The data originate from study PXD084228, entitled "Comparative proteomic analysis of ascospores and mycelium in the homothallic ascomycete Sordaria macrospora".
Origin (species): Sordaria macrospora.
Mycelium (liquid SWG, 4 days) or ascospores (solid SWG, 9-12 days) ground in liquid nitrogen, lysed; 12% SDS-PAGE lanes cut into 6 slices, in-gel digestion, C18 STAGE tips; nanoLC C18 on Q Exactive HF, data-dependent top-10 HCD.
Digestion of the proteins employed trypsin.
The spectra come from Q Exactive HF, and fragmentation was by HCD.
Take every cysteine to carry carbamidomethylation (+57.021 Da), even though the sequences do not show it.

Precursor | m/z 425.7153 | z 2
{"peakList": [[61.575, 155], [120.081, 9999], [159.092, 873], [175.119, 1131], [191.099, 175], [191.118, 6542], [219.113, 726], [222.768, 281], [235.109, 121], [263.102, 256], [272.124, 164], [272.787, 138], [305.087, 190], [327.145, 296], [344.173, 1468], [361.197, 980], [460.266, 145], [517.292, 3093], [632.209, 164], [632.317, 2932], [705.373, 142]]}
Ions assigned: 120.081 is imm. F | 159.092 is imm. W | 175.119 is y1 | 191.118 is a2 | 219.113 is b2 | 235.109 is FD-CO internal | 263.102 is FD internal | 272.124 is DGV internal | 344.173 is y2-NH3 | 361.197 is y2 | 460.266 is y3 | 517.292 is y4 | 632.317 is y5
Likeliest peptide: AFDGVWR [0.99]
Modified residues: none
Share of listed intensity explained: 95%
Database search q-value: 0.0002
Protein's organism: Sordaria macrospora
Precursor neutral mass: 849.416 Da
Order not fixed by the main ion series: A1-F2